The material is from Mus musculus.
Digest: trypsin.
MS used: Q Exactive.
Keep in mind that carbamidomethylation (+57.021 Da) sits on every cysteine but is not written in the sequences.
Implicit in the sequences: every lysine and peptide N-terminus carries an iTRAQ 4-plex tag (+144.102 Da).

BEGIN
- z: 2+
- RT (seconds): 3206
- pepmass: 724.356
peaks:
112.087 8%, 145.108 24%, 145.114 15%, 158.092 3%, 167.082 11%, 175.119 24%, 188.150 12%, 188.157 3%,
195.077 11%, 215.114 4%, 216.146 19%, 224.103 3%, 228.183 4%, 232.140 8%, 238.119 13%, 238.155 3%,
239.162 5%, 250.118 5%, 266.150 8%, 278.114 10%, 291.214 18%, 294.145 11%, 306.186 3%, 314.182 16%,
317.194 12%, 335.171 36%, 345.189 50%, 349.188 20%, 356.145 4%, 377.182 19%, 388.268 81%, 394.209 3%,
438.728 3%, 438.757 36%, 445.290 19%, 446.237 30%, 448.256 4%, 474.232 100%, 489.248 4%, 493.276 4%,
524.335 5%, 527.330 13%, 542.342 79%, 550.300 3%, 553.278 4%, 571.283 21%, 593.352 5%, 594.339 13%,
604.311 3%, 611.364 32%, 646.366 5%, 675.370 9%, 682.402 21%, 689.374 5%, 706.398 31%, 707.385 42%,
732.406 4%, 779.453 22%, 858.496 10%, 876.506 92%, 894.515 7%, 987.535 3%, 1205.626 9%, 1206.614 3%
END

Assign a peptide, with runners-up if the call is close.
AEEPPAS(ph)PGPK (secure)

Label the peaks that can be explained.
mz,ion
145.11,cleaved tag
188.15,a1
216.15,b1
266.15,PPA internal
291.21,y1
306.19,y5-H3PO4(2+)
317.19,a2
345.19,b2
356.15,EEP internal
388.27,y2
438.76,y8-H3PO4(2+)
445.29,y3
446.24,a3
474.23,b3
524.34,y4-H2O
542.34,y4
553.28,b4-H2O
571.28,b4
611.36,y5-H3PO4
675.37,prec-H3PO4(2+)
682.40,y6-H3PO4
779.45,y7-H3PO4
876.51,y8-H3PO4

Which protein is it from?
DDB1- and CUL4-associated factor 5 (Dcaf5, Q80T85), residues 793 to 803.

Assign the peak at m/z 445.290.
The peak at m/z 445.290 is y3: the last 3 residues (GPK), charge 1+.

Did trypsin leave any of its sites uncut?
No site was missed.